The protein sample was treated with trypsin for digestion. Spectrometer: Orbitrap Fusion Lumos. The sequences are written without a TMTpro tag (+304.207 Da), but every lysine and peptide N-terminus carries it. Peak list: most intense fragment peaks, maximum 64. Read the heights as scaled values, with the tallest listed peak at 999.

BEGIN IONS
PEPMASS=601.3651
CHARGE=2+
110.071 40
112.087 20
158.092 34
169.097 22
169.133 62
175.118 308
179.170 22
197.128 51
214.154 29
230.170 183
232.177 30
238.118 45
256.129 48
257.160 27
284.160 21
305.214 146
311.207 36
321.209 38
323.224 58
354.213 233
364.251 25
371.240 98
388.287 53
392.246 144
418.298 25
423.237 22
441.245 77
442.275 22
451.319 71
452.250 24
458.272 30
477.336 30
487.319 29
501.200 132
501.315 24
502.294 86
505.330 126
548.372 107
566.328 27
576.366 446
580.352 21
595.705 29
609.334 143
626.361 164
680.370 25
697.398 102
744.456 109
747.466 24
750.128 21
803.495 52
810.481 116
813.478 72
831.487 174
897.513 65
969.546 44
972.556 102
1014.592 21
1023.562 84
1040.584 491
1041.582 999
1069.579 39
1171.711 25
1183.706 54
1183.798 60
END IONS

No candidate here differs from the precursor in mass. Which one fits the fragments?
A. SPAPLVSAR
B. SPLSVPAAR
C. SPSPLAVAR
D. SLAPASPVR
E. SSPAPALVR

D = SLAPASPVR. Matched b and y ions stand at 3 for A, 4 for B, 3 for C, 11 for D and 3 for E.

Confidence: confident, 99%
Peaks accounted for:
m/z 112.087: R-NH3 immonium
m/z 158.092: y1-NH3
m/z 169.097: internal AP
m/z 169.133: internal PV-CO
m/z 175.118: y1
m/z 197.128: internal PV
m/z 238.118: internal PAS-H2O
m/z 256.129: internal PAS
m/z 257.160: y2-NH3
m/z 284.160: internal SPV
m/z 305.214: cleaved tag
m/z 354.213: y3-NH3
m/z 364.251: a1
m/z 371.240: y3
m/z 392.246: b1
m/z 441.245: y4-NH3
m/z 452.250: internal PASPV
m/z 458.272: y4
m/z 477.336: a2
m/z 487.319: b2-H2O
m/z 505.330: b2
m/z 548.372: a3
m/z 576.366: b3
m/z 609.334: y6-NH3
m/z 626.361: y6
m/z 680.370: y7-NH3
m/z 697.398: y7
m/z 744.456: b5
m/z 803.495: a6
m/z 810.481: y8
m/z 813.478: b6-H2O
m/z 831.487: b6